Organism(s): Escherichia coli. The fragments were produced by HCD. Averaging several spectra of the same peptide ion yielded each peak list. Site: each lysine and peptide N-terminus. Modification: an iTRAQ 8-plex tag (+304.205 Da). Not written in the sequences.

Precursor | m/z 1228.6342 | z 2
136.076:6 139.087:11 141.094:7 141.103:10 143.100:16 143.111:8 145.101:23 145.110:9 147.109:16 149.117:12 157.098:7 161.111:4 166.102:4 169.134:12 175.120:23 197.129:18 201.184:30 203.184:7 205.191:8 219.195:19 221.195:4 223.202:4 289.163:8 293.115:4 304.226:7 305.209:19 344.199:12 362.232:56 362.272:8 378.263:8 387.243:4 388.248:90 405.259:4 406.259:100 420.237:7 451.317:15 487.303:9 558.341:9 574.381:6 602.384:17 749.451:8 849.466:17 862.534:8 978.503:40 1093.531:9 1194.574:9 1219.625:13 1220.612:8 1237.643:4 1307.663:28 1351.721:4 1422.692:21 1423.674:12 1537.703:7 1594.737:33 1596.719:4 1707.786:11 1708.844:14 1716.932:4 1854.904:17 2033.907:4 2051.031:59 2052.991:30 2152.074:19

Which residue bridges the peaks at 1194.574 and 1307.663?
The peaks are 113.089 apart, matching leucine or isoleucine (L/I) with residue mass 113.084.

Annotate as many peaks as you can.
internal PV-CO	169.134
y(1)	175.120
internal PV	197.129
y(2)	289.163
cleaved tag	305.209
internal PVF	344.199
a(1)	378.263
b(1)	406.259
y(4)	487.303
y(5)	558.341
a(3)	574.381
b(3)	602.384
b(4)	749.451
y(8)	849.466
b(5)	862.534
y(9)	978.503
y(10)	1093.531
y(11)	1194.574
p-H2O^2	1219.625
y(12)	1307.663
y(13)	1422.692
y(13)+i	1423.674
y(14)	1537.703
y(15)	1594.737
y(16)	1707.786
y(17)	1854.904
y(19)	2051.031

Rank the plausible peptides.
TPVFLGDDLTDESGFAVVNR, firm, 99%

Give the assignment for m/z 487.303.
The ion at m/z 487.303 is y(4), corresponding to the last 4 residues (VVNR), charge 1+.

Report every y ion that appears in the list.
y1, y2, y4, y5, y8, y9, y10, y11, y12, y13, y14, y15, y16, y17 and y19.

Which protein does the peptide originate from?
Trehalose-6-phosphate phosphatase (otsB, P31678), residues 192 to 211.